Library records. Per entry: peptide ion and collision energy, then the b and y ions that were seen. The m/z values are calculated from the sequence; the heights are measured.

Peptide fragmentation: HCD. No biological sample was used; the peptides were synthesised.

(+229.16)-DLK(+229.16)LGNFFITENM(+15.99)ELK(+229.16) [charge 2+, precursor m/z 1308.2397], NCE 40
345.197 56 <b1>
376.276 100 <y1>
458.281 18 <b2>
489.360 57 <y2>
618.402 20 <y3>
697.416 19 <b8++>
753.958 13 <b9++>
815.539 86 <b3>
926.024 8 <b12++>
928.623 24 <b4>
985.645 15 <b5>
1099.688 42 <b6>
1246.756 24 <b7>
1393.824 25 <b8>
1506.908 7 <b9>
1851.042 4 <b12>

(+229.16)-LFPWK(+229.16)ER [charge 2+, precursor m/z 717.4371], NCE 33
175.119 47 <y1>
304.162 4 <y2>
343.254 100 <b1>
472.779 14 <y5++>
490.323 78 <b2>
546.314 24 <y6++>
565.860 8 <b5++>
630.381 22 <b6++>
661.419 4 <y3>
773.455 4 <b4>
847.499 6 <y4>
944.552 80 <y5>
1091.620 51 <y6>
1259.755 22 <b6>

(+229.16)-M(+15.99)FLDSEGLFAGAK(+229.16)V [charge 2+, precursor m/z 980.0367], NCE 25
377.206 31 <b1>
475.344 29 <y2>
524.274 17 <b2>
546.381 11 <y3>
603.403 45 <y4>
637.358 21 <b3>
674.440 35 <y5>
752.385 94 <b4>
821.508 37 <y6>
839.417 9 <b5>
921.497 72 <b13++>
968.460 32 <b6>
991.614 45 <y8>
1025.481 7 <b7>
1120.656 11 <y9>
1138.565 23 <b8>
1207.688 100 <y10>
1285.634 14 <b9>
1322.715 22 <y11>
1356.671 14 <b10>
1413.692 4 <b11>
1435.799 9 <y12>
1484.729 7 <b12>
1582.868 14 <y13>

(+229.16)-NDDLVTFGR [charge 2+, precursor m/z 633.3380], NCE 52
175.119 46 <y1>
232.140 14 <y2>
344.213 14 <b1>
379.209 9 <y3>
459.240 21 <b2>
480.257 6 <y4>
574.267 100 <b3>
579.325 2 <y5>
687.351 19 <b4>
692.409 8 <y6>
786.419 3 <b5>
807.436 2 <y7>

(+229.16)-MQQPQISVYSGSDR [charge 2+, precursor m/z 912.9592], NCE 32
175.119 54 <y1>
290.146 3 <y2>
361.211 46 <b1>
377.178 1 <y3>
434.199 7 <y4>
489.269 59 <b2>
521.231 11 <y5>
604.799 2 <y11++>
617.328 99 <b3>
684.295 14 <y6>
714.381 3 <b4>
783.363 8 <y7>
842.439 22 <b5>
870.395 28 <y8>
955.523 21 <b6>
983.479 11 <y9>
1042.555 15 <b7>
1111.538 6 <y10>
1141.624 12 <b8>
1208.591 100 <y11>
1304.687 8 <b9>
1336.649 17 <y12>
1391.719 3 <b10>
1464.708 20 <y13>
1535.773 1 <b12>
1650.799 13 <b13>

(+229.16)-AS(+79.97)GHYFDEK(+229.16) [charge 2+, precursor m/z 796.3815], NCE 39
301.207 43 <b1>
376.276 62 <y1>
468.206 4 <b2>
505.318 100 <y2>
525.227 2 <b3>
534.272 2 <y6++>
620.345 27 <y3>
662.286 4 <b4>
767.414 35 <y4>
825.349 1 <b5>
930.477 32 <y5>
1067.536 7 <y6>
1087.445 2 <b7>
1124.557 9 <y7>

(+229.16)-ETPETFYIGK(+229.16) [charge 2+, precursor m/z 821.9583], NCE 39
359.213 100 <b1>
376.276 28 <y1>
433.297 81 <y2>
460.260 73 <b2>
546.381 40 <y3>
557.313 1 <b3>
686.356 20 <b4>
709.445 28 <y4>
787.404 19 <b5>
856.513 15 <y5>
934.472 19 <b6>
957.561 11 <y6>
1086.603 3 <y7>
1097.535 16 <b7>
1183.656 21 <y8>
1210.619 6 <b8>
1267.641 2 <b9>
1284.704 5 <y9>

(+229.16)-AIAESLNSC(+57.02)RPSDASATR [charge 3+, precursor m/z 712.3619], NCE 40
175.119 76 <y1>
276.167 6 <y2>
301.207 53 <b1>
347.204 6 <y3>
402.696 4 <y8++>
414.291 34 <b2>
434.236 6 <y4>
485.328 31 <b3>
505.273 100 <y5>
560.762 2 <y10++>
604.278 6 <y11++>
614.371 46 <b4>
620.300 9 <y6>
661.299 2 <y12++>
666.351 9 <b10++>
701.403 51 <b5>
707.332 9 <y7>
717.841 2 <y13++>
761.357 11 <y14++>
804.385 74 <y8>
814.487 14 <b6>
815.906 33 <b13++>
825.879 2 <y15++>
851.425 7 <b14++>
861.397 11 <y16++>
894.941 10 <b15++>
917.939 9 <y17++>
928.530 10 <b7>
930.460 6 <b16++>
980.983 12 <b17++>
1175.593 7 <b9>

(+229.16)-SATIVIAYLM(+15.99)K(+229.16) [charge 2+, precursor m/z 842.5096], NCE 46
317.202 35 <b1>
376.276 23 <y1>
388.239 40 <b2>
489.287 100 <b3>
523.311 1 <y2>
602.371 79 <b4>
701.440 69 <b5>
814.524 24 <b6>
885.561 16 <b7>
1048.624 2 <b8>

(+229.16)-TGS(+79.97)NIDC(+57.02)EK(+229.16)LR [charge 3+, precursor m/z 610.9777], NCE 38
175.119 34 <y1>
288.203 4 <y2>
323.234 12 <y3++>
331.218 9 <b1>
387.755 2 <y4++>
388.239 5 <b2>
467.771 100 <y5++>
525.284 9 <y6++>
581.826 5 <y7++>
638.848 11 <y8++>
645.461 2 <y3>
828.907 2 <b10++>
897.392 2 <b6>
934.534 2 <y5>
1049.561 3 <y6>

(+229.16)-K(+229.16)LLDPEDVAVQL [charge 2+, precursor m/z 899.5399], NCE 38
132.102 2 <y1>
260.160 6 <y2>
359.229 1 <y3>
577.863 7 <b6++>
587.428 7 <b1>
635.376 100 <b7++>
684.911 34 <b8++>
700.512 4 <b2>
720.429 35 <b9++>
769.963 3 <b10++>
813.596 4 <b3>
928.623 24 <b4>
1269.745 5 <b7>
1368.814 2 <b8>
1439.851 2 <b9>

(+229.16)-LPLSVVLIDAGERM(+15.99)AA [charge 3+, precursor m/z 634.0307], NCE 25
161.092 7 <y2>
308.127 4 <y3>
343.254 3 <b1>
361.169 3 <y7++>
464.229 12 <y4>
475.224 12 <y9++>
531.766 9 <y10++>
553.391 3 <b3>
593.271 15 <y5>
640.423 13 <b4>
650.293 65 <y6>
721.330 40 <y7>
739.492 79 <b5>
796.982 19 <b13++>
836.357 100 <y8>
838.560 87 <b6>
870.500 29 <b14++>
906.019 4 <b15++>
949.441 50 <y9>
951.644 46 <b7>
1062.525 18 <y10>
1161.593 1 <y11>

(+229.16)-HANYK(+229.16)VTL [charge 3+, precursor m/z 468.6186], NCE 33
132.102 5 <y1>
184.118 3 <b1++>
219.637 5 <b2++>
233.150 21 <y2>
276.658 55 <b3++>
367.229 24 <b1>
438.266 14 <b2>
536.819 100 <b5++>
552.309 31 <b3>
586.353 29 <b6++>
636.877 3 <b7++>
689.476 7 <y4>
715.372 2 <b4>
852.539 3 <y5>